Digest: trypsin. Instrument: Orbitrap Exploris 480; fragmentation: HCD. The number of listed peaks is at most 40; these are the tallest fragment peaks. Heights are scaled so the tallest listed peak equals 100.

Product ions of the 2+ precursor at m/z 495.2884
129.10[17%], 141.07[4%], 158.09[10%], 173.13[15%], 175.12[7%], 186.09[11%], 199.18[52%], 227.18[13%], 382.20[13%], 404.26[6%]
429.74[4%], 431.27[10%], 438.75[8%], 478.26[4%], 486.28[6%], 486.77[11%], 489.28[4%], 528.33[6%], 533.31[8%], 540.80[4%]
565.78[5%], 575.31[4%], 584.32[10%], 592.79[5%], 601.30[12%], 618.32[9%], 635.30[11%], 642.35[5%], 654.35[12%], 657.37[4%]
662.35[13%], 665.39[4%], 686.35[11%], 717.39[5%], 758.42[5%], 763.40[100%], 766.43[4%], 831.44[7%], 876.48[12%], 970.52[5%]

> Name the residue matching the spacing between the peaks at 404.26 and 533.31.
Gap 129.05: glutamate (E), residue mass 129.04.

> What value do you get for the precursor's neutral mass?
The m/z less the proton mass (1.00728), all multiplied by 2, is 988.562 Da.

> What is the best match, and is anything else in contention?
* IITEETRK: 0.98

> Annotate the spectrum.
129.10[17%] [y1-H2O], 141.07[4%] [?], 158.09[10%] [?], 173.13[15%] [?], 175.12[7%] [?], 186.09[11%] [?], 199.18[52%] [a2], 227.18[13%] [b2], 382.20[13%] [y6++], 404.26[6%] [y3]
429.74[4%] [y7-H2O++], 431.27[10%] [?], 438.75[8%] [y7++], 478.26[4%] [?], 486.28[6%] [precursor-H2O++], 486.77[11%] [precursor-NH3++], 489.28[4%] [?], 528.33[6%] [?], 533.31[8%] [y4], 540.80[4%] [?]
565.78[5%] [?], 575.31[4%] [?], 584.32[10%] [?], 592.79[5%] [?], 601.30[12%] [?], 618.32[9%] [?], 635.30[11%] [?], 642.35[5%] [?], 654.35[12%] [?], 657.37[4%] [?]
662.35[13%] [y5], 665.39[4%] [?], 686.35[11%] [?], 717.39[5%] [?], 758.42[5%] [?], 763.40[100%] [y6], 766.43[4%] [?], 831.44[7%] [?], 876.48[12%] [y7], 970.52[5%] [?]
Likely also present: NAVANGQNVEARDK (3+), giving 186.09 (b2); 489.28 (y4); 618.32 (y5); 717.39 (y6); 831.44 (y7)